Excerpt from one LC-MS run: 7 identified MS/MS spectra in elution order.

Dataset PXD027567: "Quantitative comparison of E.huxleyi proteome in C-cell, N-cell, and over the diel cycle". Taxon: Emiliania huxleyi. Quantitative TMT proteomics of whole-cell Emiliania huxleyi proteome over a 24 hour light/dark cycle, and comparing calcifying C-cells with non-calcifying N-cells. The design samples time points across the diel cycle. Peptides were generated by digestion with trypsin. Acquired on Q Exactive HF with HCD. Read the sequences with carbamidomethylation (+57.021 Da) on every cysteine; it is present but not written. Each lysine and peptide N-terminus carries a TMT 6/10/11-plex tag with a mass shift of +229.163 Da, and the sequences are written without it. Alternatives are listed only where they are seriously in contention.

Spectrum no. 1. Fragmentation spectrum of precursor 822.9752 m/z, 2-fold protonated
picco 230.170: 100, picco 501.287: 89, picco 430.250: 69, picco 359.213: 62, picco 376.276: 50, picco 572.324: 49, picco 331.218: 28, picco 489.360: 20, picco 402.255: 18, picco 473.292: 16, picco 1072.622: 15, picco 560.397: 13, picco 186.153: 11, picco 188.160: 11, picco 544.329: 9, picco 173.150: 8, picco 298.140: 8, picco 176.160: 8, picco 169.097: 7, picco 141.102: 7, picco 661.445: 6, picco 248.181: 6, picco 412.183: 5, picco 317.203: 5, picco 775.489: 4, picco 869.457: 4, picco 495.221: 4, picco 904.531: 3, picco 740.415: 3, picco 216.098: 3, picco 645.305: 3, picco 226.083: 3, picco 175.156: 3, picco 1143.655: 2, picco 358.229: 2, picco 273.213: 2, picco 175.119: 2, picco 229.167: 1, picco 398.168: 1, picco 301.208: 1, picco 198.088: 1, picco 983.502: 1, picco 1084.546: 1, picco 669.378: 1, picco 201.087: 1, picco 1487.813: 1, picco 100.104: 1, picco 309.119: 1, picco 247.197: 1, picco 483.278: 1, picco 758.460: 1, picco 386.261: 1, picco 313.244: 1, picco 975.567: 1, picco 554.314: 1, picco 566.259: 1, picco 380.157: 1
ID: EAAAPAENTALK as its M+1 isotope (secure, 99%)
What each peak is: 376.28 is y1; 489.36 is y2; 560.40 is y3; 661.45 is y4; 775.49 is y5; 904.53 is y6; 975.57 is y7; 1072.62 is y8; 1143.66 is y9; 359.21 is b1; 430.25 is b2; 501.29 is b3; 572.32 is b4; 669.38 is b5; 740.42 is b6; 869.46 is b7; 983.50 is b8; 1084.55 is b9; 758.46 is y5-NH3; 483.28 is b3-H2O; 554.31 is b4-H2O; 331.22 is a1; 402.26 is a2; 473.29 is a3; 544.33 is a4; 141.10 is internal-AP-CO; 169.10 is internal-AP; 198.09 is internal-NT-H2O; 201.09 is internal-AE; 216.10 is internal-NT; 298.14 is internal-PAE; 412.18 is internal-PAEN; 230.17 is whole tag

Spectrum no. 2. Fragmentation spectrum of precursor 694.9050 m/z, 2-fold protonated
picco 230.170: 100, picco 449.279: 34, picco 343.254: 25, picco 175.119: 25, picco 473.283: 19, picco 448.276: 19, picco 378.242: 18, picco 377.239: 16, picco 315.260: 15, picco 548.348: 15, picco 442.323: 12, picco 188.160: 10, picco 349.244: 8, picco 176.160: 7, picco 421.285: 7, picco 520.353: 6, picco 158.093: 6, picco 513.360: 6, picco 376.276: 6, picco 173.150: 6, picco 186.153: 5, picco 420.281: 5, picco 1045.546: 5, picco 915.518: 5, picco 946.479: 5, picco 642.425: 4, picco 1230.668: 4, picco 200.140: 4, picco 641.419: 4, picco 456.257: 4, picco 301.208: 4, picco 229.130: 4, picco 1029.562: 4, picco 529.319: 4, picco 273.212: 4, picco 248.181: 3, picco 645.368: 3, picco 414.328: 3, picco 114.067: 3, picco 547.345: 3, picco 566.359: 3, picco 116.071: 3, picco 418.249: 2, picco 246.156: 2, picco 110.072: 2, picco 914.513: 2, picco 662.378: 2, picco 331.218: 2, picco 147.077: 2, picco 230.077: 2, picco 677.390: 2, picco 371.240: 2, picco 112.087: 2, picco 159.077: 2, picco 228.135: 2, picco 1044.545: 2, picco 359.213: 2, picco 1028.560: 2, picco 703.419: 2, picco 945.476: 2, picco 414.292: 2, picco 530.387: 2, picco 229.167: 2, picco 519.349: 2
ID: LVAQSADNIAR as its M+2 isotope (secure, 99%)
Source protein: Succinate-semialdehyde dehydrogenase [NAD(P)] (EMIHUDRAFT_432606, R1DVE7) | Protein's organism: Emiliania huxleyi
What each peak is: 175.12 is y1; 246.16 is y2; 473.28 is y4; 945.48 is y9; 1044.55 is y10; 343.25 is b1; 442.32 is b2; 513.36 is b3; 641.42 is b4; 914.51 is b7; 1028.56 is b8; 158.09 is y1-NH3; 229.13 is y2-NH3; 456.26 is y4-NH3; 315.26 is a1; 414.33 is a2; 112.09 is immonium R-NH3; 230.17 is whole tag; 642.43 is b4 isotope; 915.52 is b7 isotope; 946.48 is y9 isotope; 1029.56 is b8 isotope; 1045.55 is y10 isotope

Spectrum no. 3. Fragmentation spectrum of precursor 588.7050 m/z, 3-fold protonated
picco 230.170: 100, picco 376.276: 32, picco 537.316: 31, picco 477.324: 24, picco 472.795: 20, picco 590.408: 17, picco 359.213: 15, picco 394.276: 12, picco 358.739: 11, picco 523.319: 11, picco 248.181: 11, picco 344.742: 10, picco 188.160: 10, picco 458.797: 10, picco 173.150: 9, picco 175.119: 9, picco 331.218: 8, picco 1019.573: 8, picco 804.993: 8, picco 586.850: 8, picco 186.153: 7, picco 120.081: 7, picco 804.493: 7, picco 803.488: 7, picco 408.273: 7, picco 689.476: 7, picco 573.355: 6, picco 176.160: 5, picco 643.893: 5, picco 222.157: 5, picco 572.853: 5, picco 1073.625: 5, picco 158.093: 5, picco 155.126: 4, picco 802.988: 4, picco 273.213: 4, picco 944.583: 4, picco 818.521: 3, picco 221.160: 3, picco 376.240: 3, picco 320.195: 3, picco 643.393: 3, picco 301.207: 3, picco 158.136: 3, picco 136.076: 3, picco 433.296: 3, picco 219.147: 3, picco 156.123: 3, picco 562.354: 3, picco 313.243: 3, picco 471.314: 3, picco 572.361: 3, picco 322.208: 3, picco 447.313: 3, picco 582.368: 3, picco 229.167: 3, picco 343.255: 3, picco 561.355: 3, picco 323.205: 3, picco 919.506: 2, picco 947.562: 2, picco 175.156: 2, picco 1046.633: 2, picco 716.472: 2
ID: EKVEEVLTK as its M+2 isotope (secure, 99%)
Source protein: Chaperone protein dnaK (dnaK, Q4G366) | Protein's organism: Emiliania huxleyi
What each peak is: 376.28 is y1; 477.32 is y2; 590.41 is y3; 689.48 is y4; 818.52 is y5; 947.56 is y6; 1046.63 is y7; 359.21 is b1; 716.47 is b2; 358.74 is b2++; 408.27 is b3++; 944.58 is b4; 472.80 is b4++; 1073.63 is b5; 537.32 is b5++; 586.85 is b6++; 643.39 is b7++; 331.22 is a1; 230.17 is whole tag; 643.89 is b7++ isotope

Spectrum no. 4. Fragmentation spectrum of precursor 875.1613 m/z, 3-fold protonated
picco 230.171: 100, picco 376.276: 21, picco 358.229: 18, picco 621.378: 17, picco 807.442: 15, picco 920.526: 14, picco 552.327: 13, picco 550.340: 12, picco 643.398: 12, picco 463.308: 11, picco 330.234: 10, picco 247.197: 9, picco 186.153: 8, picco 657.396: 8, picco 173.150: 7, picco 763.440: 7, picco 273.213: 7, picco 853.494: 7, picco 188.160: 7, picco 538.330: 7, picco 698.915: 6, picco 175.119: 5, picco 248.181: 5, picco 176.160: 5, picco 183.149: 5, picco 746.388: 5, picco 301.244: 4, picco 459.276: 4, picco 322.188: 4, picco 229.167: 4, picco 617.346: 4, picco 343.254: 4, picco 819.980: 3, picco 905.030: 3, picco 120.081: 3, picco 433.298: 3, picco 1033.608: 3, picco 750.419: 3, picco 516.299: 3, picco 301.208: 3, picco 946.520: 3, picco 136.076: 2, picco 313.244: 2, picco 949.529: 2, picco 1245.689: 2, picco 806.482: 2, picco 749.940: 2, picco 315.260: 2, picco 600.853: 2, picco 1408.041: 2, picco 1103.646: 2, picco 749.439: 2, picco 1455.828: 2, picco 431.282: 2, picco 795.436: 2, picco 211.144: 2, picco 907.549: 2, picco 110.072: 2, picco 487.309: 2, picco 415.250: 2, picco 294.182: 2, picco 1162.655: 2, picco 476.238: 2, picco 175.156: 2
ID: QTGTEKPIM(+15.99)EILGEASSK as its M+1 isotope (secure, 99%)
What each peak is: 376.28 is y1; 463.31 is y2; 550.34 is y3; 621.38 is y4; 750.42 is y5; 807.44 is y6; 920.53 is y7; 1033.61 is y8; 1162.66 is y9; 358.23 is b1; 459.28 is b2; 516.30 is b3; 617.35 is b4; 746.39 is b5; 1103.65 is b6; 552.33 is b6++; 600.85 is b7++; 657.40 is b8++; 795.44 is b10++; 1245.69 is y10-CH4SO; 1455.83 is y12-CH4SO; 330.23 is a1; 431.28 is a2; 853.49 is precursor-CH4SO+++; 230.17 is whole tag

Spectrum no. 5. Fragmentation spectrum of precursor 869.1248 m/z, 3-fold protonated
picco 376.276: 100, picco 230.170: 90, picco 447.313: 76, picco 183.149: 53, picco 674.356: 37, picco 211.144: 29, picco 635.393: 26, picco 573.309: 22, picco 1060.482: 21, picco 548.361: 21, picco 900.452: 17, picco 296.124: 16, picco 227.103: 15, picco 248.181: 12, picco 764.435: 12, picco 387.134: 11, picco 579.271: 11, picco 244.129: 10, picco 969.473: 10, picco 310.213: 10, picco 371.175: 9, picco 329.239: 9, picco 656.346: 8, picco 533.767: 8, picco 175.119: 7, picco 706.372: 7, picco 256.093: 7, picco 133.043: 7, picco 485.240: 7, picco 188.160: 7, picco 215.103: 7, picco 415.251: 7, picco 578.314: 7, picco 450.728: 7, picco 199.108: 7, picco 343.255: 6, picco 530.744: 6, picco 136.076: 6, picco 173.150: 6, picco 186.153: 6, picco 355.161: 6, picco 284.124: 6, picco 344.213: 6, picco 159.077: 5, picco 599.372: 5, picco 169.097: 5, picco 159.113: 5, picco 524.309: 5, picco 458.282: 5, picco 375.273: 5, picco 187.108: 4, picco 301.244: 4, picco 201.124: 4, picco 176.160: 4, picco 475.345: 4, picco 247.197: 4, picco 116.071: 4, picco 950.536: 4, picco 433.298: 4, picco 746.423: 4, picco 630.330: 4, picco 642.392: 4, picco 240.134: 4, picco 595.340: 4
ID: VEDTPECPLVVDASVESTAK as its M+1 isotope (secure, 99%)
What each peak is: 376.28 is y1; 447.31 is y2; 548.36 is y3; 635.39 is y4; 764.44 is y5; 950.54 is y7; 329.24 is b1; 458.28 is b2; 573.31 is b3; 674.36 is b4; 900.45 is b6; 1060.48 is b7; 746.42 is y5-H2O; 656.35 is b4-H2O; 301.24 is a1; 159.08 is internal-AS; 159.11 is internal-SV-CO; 169.10 is internal-SV-H2O; 183.15 is internal-PL-CO; 187.11 is internal-SV; 199.11 is internal-TP; 211.14 is internal-PL; 215.10 is internal-VD; 227.10 is internal-PE; 310.21 is internal-PLV; 371.18 is internal-CPL; 387.13 is internal-PEC; 524.31 is internal-PLVVD; 133.04 is immonium C(cam); 230.17 is whole tag

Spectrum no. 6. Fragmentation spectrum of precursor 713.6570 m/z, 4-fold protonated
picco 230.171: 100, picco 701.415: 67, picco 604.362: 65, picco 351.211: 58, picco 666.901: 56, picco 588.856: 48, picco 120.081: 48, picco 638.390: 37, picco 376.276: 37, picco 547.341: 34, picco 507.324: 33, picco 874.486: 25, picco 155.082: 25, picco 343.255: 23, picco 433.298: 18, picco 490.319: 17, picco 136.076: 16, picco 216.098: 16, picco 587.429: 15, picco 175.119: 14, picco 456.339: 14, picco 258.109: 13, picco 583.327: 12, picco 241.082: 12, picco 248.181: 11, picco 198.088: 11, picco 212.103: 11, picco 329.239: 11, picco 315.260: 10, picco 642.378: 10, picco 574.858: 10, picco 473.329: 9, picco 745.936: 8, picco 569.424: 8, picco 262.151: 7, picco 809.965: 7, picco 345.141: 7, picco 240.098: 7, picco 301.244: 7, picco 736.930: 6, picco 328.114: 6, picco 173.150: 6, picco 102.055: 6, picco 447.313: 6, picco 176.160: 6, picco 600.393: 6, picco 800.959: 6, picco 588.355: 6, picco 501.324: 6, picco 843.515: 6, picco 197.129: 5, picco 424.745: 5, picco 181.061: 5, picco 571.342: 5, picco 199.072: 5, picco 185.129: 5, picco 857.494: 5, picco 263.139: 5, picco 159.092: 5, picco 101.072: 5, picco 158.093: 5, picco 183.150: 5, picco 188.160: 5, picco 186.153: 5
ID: KPLSEYVGASQELAAFPGGGGK as its M+1 isotope (secure, 99%)
Source protein: Light harvesting protein (Lhcf4_2, R1DWS2) | Protein's organism: Emiliania huxleyi
What each peak is: 376.28 is y1; 433.30 is y2; 490.32 is y3; 547.34 is y4; 604.36 is y5; 701.42 is y6; 351.21 is y6++; 424.75 is y7++; 587.43 is b1; 507.32 is b5++; 588.86 is b6++; 638.39 is b7++; 666.90 is b8++; 745.94 is b10++; 809.97 is b11++; 874.49 is b12++; 736.93 is b10-H2O++; 800.96 is b11-H2O++; 155.08 is internal-PG; 185.13 is internal-LA; 198.09 is internal-SQ-H2O; 212.10 is internal-PGG; 216.10 is internal-SQ; 240.10 is internal-QE-H2O; 258.11 is internal-QE; 263.14 is internal-YV; 345.14 is internal-SQE; 101.07 is immonium Q; 102.06 is immonium E; 120.08 is immonium F; 136.08 is immonium Y; 230.17 is whole tag

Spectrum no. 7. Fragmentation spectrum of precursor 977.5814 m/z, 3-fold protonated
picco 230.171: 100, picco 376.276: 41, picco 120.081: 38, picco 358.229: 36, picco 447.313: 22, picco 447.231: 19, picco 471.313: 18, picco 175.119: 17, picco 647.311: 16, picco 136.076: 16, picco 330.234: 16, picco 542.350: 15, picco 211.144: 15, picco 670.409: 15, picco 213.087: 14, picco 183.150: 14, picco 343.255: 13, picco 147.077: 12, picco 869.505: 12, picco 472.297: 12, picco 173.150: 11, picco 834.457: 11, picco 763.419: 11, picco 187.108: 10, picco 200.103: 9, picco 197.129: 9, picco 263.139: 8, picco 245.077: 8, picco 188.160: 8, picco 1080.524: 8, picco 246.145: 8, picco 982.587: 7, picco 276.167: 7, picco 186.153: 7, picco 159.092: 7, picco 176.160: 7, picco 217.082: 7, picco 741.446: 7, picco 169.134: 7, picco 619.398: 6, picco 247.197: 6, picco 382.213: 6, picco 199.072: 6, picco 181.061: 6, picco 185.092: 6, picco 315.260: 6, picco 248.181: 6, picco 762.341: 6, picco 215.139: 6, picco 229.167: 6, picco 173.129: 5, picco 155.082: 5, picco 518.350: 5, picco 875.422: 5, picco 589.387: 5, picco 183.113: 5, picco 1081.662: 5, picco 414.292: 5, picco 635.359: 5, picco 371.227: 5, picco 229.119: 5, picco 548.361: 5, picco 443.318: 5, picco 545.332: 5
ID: QLAQAQLVITSLKEEAEATAK as its M+1 isotope (secure, 99%)
Source protein: ATP synthase subunit b, chloroplastic (atpF, Q4G399) | Protein's organism: Emiliania huxleyi
What each peak is: 376.28 is y1; 447.31 is y2; 548.36 is y3; 619.40 is y4; 358.23 is b1; 471.31 is b2; 542.35 is b3; 670.41 is b4; 741.45 is b5; 869.51 is b6; 982.59 is b7; 1081.66 is b8; 330.23 is a1; 443.32 is a2; 230.17 is whole tag